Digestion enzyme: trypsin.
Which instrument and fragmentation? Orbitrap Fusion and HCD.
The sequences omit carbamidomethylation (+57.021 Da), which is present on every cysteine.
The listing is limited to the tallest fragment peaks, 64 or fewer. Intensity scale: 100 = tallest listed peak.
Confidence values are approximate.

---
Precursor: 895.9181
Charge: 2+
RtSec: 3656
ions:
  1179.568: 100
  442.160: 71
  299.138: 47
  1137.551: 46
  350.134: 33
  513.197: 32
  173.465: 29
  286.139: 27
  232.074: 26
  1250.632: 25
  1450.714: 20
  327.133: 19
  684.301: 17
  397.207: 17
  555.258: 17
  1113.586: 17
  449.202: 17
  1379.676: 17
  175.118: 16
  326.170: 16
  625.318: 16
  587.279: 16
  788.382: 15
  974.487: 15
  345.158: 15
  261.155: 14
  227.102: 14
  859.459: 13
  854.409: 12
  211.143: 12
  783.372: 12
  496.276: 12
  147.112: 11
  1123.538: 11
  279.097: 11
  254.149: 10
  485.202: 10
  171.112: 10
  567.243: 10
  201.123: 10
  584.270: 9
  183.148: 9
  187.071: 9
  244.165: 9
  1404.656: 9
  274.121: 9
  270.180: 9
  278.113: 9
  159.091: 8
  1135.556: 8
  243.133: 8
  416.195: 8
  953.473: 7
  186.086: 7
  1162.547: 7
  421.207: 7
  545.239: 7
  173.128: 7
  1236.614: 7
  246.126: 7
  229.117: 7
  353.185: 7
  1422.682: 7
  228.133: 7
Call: YYDAVPEVAVEYMNK
Estimated probability: 99%
Other possibilities: none
Error: -0.9 ppm
Bonds covered: 11 of 14
Assigned peaks: 147.112 (y1) | 261.155 (y2) | 270.180 (int VAV) | 286.139 (int DAV) | 299.138 (a2) | 326.170 (int VPE) | 327.133 (b2) | 350.134 (int YDA) | 397.207 (int AVPE) | 442.160 (b3) | 449.202 (int YDAV) | 485.202 (a4) | 496.276 (int PEVAV) | 513.197 (b4) | 555.258 (y4) | 625.318 (int PEVAVE) | 684.301 (y5) | 783.372 (y6) | 854.409 (y7) | 953.473 (y8) | 1162.547 (y10-NH3) | 1179.568 (y10)